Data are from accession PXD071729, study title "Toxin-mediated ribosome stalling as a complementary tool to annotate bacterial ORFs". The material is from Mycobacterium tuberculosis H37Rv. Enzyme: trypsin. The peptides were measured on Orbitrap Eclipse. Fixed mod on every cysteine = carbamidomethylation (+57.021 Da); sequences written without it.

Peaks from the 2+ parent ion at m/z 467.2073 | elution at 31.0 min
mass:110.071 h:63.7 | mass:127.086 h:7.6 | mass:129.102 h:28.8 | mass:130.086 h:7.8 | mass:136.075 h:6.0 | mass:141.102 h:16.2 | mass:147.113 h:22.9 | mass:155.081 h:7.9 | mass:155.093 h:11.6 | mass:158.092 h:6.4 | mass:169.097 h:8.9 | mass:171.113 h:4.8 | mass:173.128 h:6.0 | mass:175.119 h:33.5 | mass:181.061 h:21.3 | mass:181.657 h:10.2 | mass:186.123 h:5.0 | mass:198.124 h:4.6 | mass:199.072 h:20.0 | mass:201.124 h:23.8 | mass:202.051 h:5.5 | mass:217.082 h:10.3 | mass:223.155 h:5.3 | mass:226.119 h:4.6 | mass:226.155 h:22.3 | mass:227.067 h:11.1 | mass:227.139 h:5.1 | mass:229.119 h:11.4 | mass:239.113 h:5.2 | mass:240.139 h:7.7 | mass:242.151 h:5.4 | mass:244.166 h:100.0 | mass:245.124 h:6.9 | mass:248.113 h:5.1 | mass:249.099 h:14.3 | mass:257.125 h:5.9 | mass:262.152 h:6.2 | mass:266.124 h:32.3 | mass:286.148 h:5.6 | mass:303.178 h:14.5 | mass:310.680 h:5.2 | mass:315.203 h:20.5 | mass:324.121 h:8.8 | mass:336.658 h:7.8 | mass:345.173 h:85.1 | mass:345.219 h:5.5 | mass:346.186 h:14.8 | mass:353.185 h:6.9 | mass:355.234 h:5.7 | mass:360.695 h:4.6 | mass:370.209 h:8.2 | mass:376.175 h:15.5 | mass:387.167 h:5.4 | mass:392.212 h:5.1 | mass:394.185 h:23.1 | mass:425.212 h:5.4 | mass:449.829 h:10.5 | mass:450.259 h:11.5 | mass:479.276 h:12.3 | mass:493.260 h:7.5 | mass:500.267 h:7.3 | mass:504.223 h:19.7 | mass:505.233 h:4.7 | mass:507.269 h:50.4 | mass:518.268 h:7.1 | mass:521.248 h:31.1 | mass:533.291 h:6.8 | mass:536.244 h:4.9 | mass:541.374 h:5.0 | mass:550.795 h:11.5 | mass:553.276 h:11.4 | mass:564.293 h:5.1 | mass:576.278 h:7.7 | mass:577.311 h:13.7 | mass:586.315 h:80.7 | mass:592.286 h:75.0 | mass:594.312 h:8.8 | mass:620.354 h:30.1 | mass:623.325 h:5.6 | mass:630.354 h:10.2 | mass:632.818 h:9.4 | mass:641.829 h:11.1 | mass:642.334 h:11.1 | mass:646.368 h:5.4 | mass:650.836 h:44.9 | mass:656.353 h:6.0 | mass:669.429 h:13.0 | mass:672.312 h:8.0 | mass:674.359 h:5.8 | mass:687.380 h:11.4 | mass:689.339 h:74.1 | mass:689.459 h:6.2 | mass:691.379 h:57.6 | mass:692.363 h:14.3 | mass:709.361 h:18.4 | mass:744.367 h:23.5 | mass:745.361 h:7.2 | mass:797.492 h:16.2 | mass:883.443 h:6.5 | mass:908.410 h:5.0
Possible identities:
  EDPAW[+31.9898]QR [90%]
Mods: dioxidation on W5
Precursor error: +1.3 ppm
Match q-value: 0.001
Measured neutral mass: 932.400 Da
Residues the ladder does not order: E1-D2
Fragment matches: y(5)++ (345.173), y(4)+ (592.286), y(5)+ (689.339), y(1)+ (175.119), y(3)+ (521.248), y(3)-NH3+ (504.223), y(2)+ (303.178), b(2)-H2O+ (227.067), a(2)+ (217.082), b(3)-H2O+ (324.121), y(5)-NH3+ (672.312), y(5)-NH3++ (336.658), y(1)-NH3+ (158.092), y(2)-NH3+ (286.148), internal PAW[+31.9898] (387.167)